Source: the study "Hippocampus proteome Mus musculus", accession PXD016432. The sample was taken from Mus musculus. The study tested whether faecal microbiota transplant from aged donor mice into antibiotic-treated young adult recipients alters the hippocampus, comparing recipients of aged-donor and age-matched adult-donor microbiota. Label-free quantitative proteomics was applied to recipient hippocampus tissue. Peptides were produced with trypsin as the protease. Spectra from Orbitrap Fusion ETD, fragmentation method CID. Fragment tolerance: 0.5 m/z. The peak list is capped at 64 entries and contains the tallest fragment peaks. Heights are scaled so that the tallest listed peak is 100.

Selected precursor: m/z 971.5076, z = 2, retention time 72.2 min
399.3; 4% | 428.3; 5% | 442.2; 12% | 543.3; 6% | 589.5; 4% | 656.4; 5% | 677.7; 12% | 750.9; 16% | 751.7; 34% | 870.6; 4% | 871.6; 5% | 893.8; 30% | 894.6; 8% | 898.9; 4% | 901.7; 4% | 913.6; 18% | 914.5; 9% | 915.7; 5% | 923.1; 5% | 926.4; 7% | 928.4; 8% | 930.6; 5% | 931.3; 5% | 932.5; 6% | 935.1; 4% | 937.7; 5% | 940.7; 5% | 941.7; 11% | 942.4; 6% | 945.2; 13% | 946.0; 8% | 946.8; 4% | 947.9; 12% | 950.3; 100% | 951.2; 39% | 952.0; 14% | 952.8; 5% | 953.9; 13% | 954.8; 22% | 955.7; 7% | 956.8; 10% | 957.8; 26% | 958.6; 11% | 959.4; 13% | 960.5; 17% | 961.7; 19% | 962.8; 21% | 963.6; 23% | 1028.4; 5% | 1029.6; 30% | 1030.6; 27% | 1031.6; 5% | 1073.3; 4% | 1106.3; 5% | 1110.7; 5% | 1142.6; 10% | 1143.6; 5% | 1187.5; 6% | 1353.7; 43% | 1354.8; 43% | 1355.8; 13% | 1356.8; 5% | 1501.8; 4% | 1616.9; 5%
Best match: [+43.0058]-LGLDFPNLPYLIDGSHK (high, 85%)
Molecular formula: C90H136N22O26
Calculated mass: 1940.9996 Da
Precursor error: +0.5 ppm
Matched intensity: 33%
Fragment assignments: y(4) 428.3; y(5) 543.3; y(6) 656.4; y(8) 932.5; y(9) 1029.6; y(10) 1142.6; y(12) 1353.7; y(12)++ 677.7; y(13)++ 750.9; y(16)++ 893.8; b(4) 442.2; b(5) 589.5; b(8) 913.6; prec-H2O++ 962.8; b(8) iso1 914.5; y(10) iso1 1143.6; y(12) iso1 1354.8